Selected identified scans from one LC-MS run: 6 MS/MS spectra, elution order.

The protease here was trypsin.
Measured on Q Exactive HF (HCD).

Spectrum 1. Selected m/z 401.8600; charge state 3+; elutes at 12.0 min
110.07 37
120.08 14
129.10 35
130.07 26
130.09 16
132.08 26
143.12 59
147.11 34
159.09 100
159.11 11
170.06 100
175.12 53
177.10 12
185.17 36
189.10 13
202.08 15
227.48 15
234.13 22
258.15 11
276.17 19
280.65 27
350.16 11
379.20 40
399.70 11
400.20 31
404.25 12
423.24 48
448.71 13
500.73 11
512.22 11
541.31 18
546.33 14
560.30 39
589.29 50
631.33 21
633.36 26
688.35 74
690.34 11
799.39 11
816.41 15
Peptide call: WSNQGAHFTR
Match confidence: 99%
Runners-up: none close
Theoretical neutral mass: 1202.5581 Da
Precursor error: +0.1 ppm
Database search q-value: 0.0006
Annotation: [(175.12, "y1"), (276.17, "y2"), (423.24, "y3"), (560.30, "y4"), (280.65, "y4^2"), (631.33, "y5"), (688.35, "y6"), (816.41, "y7"), (799.39, "y7-NH3"), (399.70, "y7-H2O^2"), (400.20, "y7-NH3^2"), (500.73, "y9-NH3^2"), (202.08, "internal SN"), (110.07, "H immonium"), (120.08, "F immonium"), (159.09, "W immonium")]

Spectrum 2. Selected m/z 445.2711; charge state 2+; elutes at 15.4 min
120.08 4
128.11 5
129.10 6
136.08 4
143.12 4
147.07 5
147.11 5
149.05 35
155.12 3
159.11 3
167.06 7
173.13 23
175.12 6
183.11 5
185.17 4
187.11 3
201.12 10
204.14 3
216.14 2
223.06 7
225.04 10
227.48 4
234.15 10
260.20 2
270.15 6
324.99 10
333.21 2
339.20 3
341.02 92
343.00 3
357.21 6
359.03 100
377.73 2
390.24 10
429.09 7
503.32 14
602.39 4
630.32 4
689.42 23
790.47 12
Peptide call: VTSVIGVSK
Match confidence: 99%
Runners-up: none close
Theoretical neutral mass: 888.5280 Da
Precursor error: -0.4 ppm
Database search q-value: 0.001
Annotation: [(147.11, "y1"), (234.15, "y2"), (333.21, "y3"), (390.24, "y4"), (503.32, "y5"), (602.39, "y6"), (689.42, "y7"), (790.47, "y8"), (201.12, "b2"), (129.10, "y1-H2O"), (216.14, "y2-H2O"), (187.11, "y4-NH3^2"), (183.11, "b2-H2O"), (270.15, "b3-H2O"), (173.13, "a2"), (357.21, "internal SVIG")]

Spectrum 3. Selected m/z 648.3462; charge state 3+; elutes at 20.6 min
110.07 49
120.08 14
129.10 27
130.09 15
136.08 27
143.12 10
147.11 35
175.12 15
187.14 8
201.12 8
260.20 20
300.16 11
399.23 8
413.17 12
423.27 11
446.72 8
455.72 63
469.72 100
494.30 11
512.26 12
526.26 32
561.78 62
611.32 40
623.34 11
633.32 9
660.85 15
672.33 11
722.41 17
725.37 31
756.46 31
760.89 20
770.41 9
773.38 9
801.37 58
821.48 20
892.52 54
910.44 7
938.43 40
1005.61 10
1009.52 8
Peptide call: LTGRDEEHIAVVEAYLK
Match confidence: 99%
Runners-up: none close
Theoretical neutral mass: 1942.0160 Da
Precursor error: +0.4 ppm
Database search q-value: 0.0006
Annotation: [(147.11, "y1"), (260.20, "y2"), (423.27, "y3"), (494.30, "y4"), (623.34, "y5"), (722.41, "y6"), (821.48, "y7"), (892.52, "y8"), (1005.61, "y9"), (672.33, "b6"), (801.37, "b7"), (938.43, "b8"), (469.72, "b8^2"), (526.26, "b9^2"), (561.78, "b10^2"), (611.32, "b11^2"), (660.85, "b12^2"), (725.37, "b13^2"), (760.89, "b14^2"), (129.10, "y1-H2O"), (130.09, "y1-NH3"), (187.14, "a2"), (773.38, "a7"), (910.44, "a8"), (300.16, "internal VEA"), (110.07, "H immonium"), (136.08, "Y immonium")]

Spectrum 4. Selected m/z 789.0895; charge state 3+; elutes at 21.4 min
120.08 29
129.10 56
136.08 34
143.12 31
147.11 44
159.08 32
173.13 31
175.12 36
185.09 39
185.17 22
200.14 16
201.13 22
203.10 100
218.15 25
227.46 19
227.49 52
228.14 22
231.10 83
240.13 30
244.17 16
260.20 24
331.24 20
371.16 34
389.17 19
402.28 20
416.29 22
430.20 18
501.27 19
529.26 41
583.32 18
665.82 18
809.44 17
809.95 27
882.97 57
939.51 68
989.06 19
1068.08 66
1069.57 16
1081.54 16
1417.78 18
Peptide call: TEGTVLFTVSDKDKEEAIALAK
Match confidence: 90%
Runners-up: none close
Theoretical neutral mass: 2364.2424 Da
Precursor error: +1.8 ppm
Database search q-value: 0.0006
Annotation: [(147.11, "y1"), (218.15, "y2"), (331.24, "y3"), (402.28, "y4"), (1417.78, "y13"), (809.44, "y15^2"), (882.97, "y16^2"), (939.51, "y17^2"), (989.06, "y18^2"), (1068.08, "y20^2"), (231.10, "b2"), (389.17, "b4"), (129.10, "y1-H2O"), (200.14, "y2-H2O"), (201.13, "y2-NH3"), (1069.57, "y10-H2O"), (371.16, "b4-H2O"), (583.32, "b6-H2O"), (203.10, "a2"), (159.08, "internal GT"), (501.27, "internal KDKE"), (120.08, "F immonium"), (809.95, "y15^2 iso1")]

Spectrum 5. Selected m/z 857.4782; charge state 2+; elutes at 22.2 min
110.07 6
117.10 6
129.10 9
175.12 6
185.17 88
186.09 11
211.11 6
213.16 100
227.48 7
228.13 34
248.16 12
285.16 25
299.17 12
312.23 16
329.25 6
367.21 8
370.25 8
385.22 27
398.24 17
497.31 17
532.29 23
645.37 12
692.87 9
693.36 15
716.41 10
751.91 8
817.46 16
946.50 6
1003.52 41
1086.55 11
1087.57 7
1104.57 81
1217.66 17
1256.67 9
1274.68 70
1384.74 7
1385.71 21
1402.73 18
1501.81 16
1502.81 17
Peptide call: VIVQGITGETALFHTK
Match confidence: 99%
Runners-up: none close
Theoretical neutral mass: 1712.9461 Da
Precursor error: -2.5 ppm
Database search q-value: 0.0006
Annotation: [(248.16, "y2"), (385.22, "y3"), (532.29, "y4"), (645.37, "y5"), (716.41, "y6"), (817.46, "y7"), (946.50, "y8"), (1003.52, "y9"), (1104.57, "y10"), (1217.66, "y11"), (1274.68, "y12"), (1402.73, "y13"), (1501.81, "y14"), (213.16, "b2"), (312.23, "b3"), (497.31, "b5"), (129.10, "y1-H2O"), (367.21, "y3-H2O"), (1086.55, "y10-H2O"), (1256.67, "y12-H2O"), (1384.74, "y13-H2O"), (1385.71, "y13-NH3"), (692.87, "y13-H2O^2"), (693.36, "y13-NH3^2"), (185.17, "a2"), (186.09, "internal QG"), (228.13, "internal VQ"), (285.16, "internal VQG"), (299.17, "internal QGI"), (398.24, "internal IVQG"), (110.07, "H immonium"), (1502.81, "y14 iso1")]

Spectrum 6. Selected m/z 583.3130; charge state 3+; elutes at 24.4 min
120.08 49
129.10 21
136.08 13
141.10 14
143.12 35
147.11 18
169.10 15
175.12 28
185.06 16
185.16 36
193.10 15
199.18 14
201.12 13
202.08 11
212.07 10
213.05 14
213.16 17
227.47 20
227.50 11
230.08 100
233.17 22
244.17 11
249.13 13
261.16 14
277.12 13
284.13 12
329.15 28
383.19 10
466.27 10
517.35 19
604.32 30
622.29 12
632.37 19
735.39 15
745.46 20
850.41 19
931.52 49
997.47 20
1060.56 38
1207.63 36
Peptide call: DNVVIFEGELDTLKR
Match confidence: 99%
Runners-up: none close
Theoretical neutral mass: 1746.9152 Da
Precursor error: +1.1 ppm
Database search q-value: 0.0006
Annotation: [(175.12, "y1"), (517.35, "y4"), (632.37, "y5"), (745.46, "y6"), (931.52, "y8"), (466.27, "y8^2"), (1060.56, "y9"), (1207.63, "y10"), (604.32, "y10^2"), (230.08, "b2"), (329.15, "b3"), (212.07, "b2-H2O"), (213.05, "b2-NH3"), (202.08, "a2"), (185.16, "internal VI-CO"), (213.16, "internal VI"), (233.17, "internal IF-CO"), (249.13, "internal FE-CO"), (261.16, "internal IF"), (277.12, "internal FE"), (120.08, "F immonium")]